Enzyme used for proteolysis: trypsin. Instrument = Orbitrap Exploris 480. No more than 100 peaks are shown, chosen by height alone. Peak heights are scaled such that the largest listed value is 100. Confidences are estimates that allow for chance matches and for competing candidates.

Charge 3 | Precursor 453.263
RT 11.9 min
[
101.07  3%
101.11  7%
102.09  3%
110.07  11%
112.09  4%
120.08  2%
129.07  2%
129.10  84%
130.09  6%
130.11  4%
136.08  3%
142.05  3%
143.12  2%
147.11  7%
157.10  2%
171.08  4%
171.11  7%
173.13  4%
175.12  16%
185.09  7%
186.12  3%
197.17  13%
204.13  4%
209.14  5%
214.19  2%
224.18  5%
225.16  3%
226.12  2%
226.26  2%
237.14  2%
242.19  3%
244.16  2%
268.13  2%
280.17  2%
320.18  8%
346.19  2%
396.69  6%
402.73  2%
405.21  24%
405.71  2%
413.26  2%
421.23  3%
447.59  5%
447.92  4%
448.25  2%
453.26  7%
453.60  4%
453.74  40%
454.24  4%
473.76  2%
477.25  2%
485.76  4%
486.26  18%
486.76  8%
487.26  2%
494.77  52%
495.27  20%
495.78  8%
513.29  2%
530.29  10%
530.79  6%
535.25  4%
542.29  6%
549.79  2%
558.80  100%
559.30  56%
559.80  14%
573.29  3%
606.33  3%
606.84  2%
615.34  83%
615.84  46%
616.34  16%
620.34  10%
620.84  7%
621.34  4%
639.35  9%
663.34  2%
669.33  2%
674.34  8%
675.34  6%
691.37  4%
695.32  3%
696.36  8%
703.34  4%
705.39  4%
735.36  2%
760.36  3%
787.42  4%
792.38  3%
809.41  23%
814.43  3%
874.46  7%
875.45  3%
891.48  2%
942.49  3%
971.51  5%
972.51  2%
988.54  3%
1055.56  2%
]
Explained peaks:
| m/z | ion |
|---|---|
| 558.80 | y10^2 |
| 615.34 | y11^2 |
| 559.30 | y10^2 iso1 |
| 494.77 | y8^2 |
| 615.84 | y11^2 iso1 |
| 495.27 | y8^2 iso1 |
| 486.26 | y8-17^2 |
| 616.34 | y11^2 iso2 |
| 175.12 | y1 |
| 559.80 | y10^2 iso2 |
| 530.29 | y9^2 |
| 486.76 | y8-17^2 iso1 |
| 674.34 | y5-17 |
| 495.78 | y8^2 iso2 |
| 874.46 | y7-17 |
| 453.26 | parent^3 |
| 171.11 | internal-LG |
| 101.11 | a1 |
| 185.09 | internal-PS |
| 530.79 | y9^2 iso1 |
| 675.34 | y5-17 iso1 |
| 447.59 | parent-17^3 |
| 971.51 | y8-17 |
| 224.18 | b2-18 |
| 112.09 | immonium R-17 |
| 787.42 | y6-17 |
| 691.37 | y5 |
| 453.60 | parent^3 iso1 |
| 447.92 | parent-17^3 iso1 |
| 485.76 | y8-18^2 |
| 242.19 | b2 |
| 225.16 | b2-17 |
| 573.29 | y4-17 |
| 988.54 | y8 |
| 101.07 | internal-GA-28 |
| 549.79 | y10-18^2 |
| 214.19 | a2 |
| 891.48 | y7 |
| 157.10 | internal-PS-28 |
| 972.51 | y8-17 iso1 |
| 143.12 | internal-LG-28 |
| 129.07 | internal-GA |
| 487.26 | y8-17^2 iso2 |
| 413.26 | y3-17 |
| 346.19 | y5^2 |
| 226.12 | internal-GAP |
| 448.25 | parent-17^3 iso2 |
| 402.73 | y6^2 |
Ranking:
1. KLGAPSITC(+57.02)VRR	0.99
Formula: C57H104N20O16S
Bond coverage: 8 of 11
Measured neutral mass: 1356.767 Da
Order not shown by the fragments: T8-R11